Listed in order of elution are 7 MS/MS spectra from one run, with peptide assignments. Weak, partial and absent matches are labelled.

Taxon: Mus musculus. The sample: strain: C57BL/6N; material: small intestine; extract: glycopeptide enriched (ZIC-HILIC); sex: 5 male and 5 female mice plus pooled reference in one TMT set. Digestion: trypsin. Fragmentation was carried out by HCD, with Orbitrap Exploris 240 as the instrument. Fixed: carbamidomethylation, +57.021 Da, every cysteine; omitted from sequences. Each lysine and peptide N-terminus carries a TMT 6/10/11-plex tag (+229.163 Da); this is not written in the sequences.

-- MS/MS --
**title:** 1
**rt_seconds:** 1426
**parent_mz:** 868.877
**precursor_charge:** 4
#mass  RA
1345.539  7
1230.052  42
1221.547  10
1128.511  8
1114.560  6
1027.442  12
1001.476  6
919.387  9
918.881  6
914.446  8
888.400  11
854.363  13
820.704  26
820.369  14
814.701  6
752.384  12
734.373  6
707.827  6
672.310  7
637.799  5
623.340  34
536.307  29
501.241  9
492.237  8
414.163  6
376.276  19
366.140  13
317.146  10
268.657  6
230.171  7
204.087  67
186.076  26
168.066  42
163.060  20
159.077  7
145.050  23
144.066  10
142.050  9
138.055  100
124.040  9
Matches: {"NETHSICSACDESCK carrying about 1216 Da of N-glycan of unsettled composition": "90%"}
Labelled peaks:
376.276 y1
536.307 y2
268.657 y2^2
623.340 y3
752.384 y4
1027.442 y6
1345.539 y9
734.373 y4-H2O
138.055 HexNAc fragment
144.066 HexNAc fragment
168.066 HexNAc-2H2O
186.076 HexNAc-H2O
204.087 HexNAc
366.140 HexHexNAc
820.369 Y1^3
1128.511 Y0^2
1230.052 Y1^2
159.077 SA internal
230.171 intact tag
820.704 Y1^3 13C

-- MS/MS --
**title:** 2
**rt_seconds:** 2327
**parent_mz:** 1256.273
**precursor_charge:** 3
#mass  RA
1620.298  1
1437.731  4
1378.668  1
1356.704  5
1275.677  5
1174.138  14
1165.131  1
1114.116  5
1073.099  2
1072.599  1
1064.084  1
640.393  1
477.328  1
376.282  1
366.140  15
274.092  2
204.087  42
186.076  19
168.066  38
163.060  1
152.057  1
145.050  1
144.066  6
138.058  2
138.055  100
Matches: {"TIEQERNASFVYTK with an N-glycan of about 1623 Da, composition not settled": "90%"}
Labelled peaks:
376.282 y1
477.328 y2
640.393 y3
138.055 HexNAc fragment
144.066 HexNAc fragment
168.066 HexNAc-2H2O
186.076 HexNAc-H2O
204.087 HexNAc
366.140 HexHexNAc
1072.599 Y0^2
1174.138 Y1^2
1275.677 Y2^2
1356.704 Y3^2
1437.731 Y4^2
1073.099 Y0^2 13C

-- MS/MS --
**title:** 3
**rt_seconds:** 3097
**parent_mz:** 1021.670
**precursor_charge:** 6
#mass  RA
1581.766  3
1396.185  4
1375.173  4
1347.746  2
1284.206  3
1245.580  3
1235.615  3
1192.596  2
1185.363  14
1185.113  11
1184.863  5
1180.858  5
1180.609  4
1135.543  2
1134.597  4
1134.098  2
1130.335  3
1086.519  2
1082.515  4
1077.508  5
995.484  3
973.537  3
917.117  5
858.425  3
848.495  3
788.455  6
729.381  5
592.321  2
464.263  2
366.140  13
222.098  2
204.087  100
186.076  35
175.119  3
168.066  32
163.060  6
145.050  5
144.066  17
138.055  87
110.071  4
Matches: {"TKLENITNPWSPSHSLVQPTLEQTQYSHEHQAAFR with an N-glycan of about 1591 Da, composition not settled, taking the precursor as the M+1 isotope peak": "90%"}
Labelled peaks:
175.119 y1
464.263 y4
592.321 y5
729.381 y6
858.425 y7
995.484 y8
1082.515 y9
1245.580 y10
1235.615 y21^2
1396.185 y24^2
1077.508 y18-NH3^2
138.055 HexNAc fragment
144.066 HexNAc fragment
168.066 HexNAc-2H2O
186.076 HexNAc-H2O
204.087 HexNAc
366.140 HexHexNAc
1134.098 Y0^4
1184.863 Y1^4
110.071 imm H
1185.113 Y1^4 13C
1185.363 Y1^4 13C2

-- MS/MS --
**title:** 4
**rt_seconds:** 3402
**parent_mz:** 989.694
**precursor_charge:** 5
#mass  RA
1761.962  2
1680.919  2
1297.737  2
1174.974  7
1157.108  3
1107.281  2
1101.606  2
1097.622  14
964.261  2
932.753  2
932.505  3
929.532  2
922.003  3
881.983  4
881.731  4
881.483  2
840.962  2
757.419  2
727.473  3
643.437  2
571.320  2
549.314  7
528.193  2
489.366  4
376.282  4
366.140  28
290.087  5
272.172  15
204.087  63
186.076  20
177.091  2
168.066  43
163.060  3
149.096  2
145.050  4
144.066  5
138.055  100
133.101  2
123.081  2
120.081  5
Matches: {"CFANKVNLSFPSAQSLPASDTHLK with an N-glycan of about 1623 Da, composition not settled, taking the precursor as the M+2 isotope peak": "90%"}
Labelled peaks:
376.282 y1
489.366 y2
727.473 y4
929.532 y6
1097.622 y8
549.314 y8^2
1297.737 y10
1680.919 y14
840.962 y14^2
138.055 HexNAc fragment
144.066 HexNAc fragment
168.066 HexNAc-2H2O
186.076 HexNAc-H2O
204.087 HexNAc
366.140 HexHexNAc
528.193 Hex2HexNAc
881.483 Y1^4
1107.281 Y0^3
1174.974 Y1^3
1761.962 Y1^2
120.081 imm F
881.731 Y1^4 13C
881.983 Y1^4 13C2

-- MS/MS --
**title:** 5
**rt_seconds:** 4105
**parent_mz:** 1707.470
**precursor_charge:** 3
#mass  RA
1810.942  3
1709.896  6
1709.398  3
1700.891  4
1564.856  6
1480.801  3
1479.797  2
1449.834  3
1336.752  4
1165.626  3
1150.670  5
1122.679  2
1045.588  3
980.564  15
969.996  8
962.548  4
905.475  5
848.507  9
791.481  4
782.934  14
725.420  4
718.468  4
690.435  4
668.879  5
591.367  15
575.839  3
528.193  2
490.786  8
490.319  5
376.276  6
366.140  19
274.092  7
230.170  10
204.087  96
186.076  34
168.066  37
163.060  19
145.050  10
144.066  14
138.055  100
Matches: {"MKFDGLWIDMNEPSSFVNGTVTNK carrying about 1703 Da of N-glycan of unsettled composition": "90%"}
Labelled peaks:
376.276 y1
490.319 y2
591.367 y3
690.435 y4
791.481 y5
848.507 y6
962.548 y7
1479.797 y12
718.468 b2
980.564 b4
490.786 b4^2
1150.670 b6
575.839 b6^2
1336.752 b7
668.879 b7^2
1449.834 b8
725.420 b8^2
1564.856 b9
782.934 b9^2
905.475 b11^2
969.996 b12^2
1122.679 a6
138.055 HexNAc fragment
144.066 HexNAc fragment
168.066 HexNAc-2H2O
186.076 HexNAc-H2O
204.087 HexNAc
366.140 HexHexNAc
528.193 Hex2HexNAc
1709.398 Y0^2
1810.942 Y1^2
230.170 intact tag
1480.801 y12 13C
1709.896 Y0^2 13C

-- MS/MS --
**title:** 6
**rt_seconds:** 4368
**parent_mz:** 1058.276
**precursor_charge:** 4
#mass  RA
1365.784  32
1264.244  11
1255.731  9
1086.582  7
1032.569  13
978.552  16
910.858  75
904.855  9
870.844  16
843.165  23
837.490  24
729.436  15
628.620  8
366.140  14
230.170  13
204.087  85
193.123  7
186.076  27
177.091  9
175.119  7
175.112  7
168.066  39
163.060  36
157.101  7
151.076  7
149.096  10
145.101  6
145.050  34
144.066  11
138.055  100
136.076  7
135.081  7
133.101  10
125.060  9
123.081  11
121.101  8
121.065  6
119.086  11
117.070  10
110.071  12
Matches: no peptide assigned

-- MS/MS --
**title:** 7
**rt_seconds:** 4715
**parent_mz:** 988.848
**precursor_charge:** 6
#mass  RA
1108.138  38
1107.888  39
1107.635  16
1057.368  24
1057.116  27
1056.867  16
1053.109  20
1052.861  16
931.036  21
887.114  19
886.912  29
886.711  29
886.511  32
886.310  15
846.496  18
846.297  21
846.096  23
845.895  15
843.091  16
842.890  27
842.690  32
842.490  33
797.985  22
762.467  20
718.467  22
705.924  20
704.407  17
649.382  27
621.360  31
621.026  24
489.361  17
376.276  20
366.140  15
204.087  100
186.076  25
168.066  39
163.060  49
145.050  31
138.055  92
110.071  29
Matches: {"KYVYVADILAHEIHVLEKQPNMN(HexNAc2Hex8)LTQLK as its M+1 isotope": "90%"}
PTMs: an N-glycan of composition HexNAc2Hex8 on N23
Theoretical neutral mass: 5926.0129 Da
Order not fixed by the main ion series: K1-D7, H11-E12, I13-H14, V15-L24, T25-Q26
Labelled peaks:
376.276 y1
489.361 y2
718.467 y4
649.382 b7^2
705.924 b8^2
762.467 b9^2
797.985 b10^2
931.036 b12^2
621.026 b12^3
704.407 b14^3
138.055 HexNAc fragment
168.066 HexNAc-2H2O
186.076 HexNAc-H2O
204.087 HexNAc
366.140 HexHexNAc
886.310 Y1^5
1056.867 Y0^4
1107.635 Y1^4
110.071 imm H
621.360 b12^3 13C
886.511 Y1^5 13C
886.711 Y1^5 13C2
886.912 Y1^5 13C3
1057.116 Y0^4 13C
1057.368 Y0^4 13C2
1107.888 Y1^4 13C
1108.138 Y1^4 13C2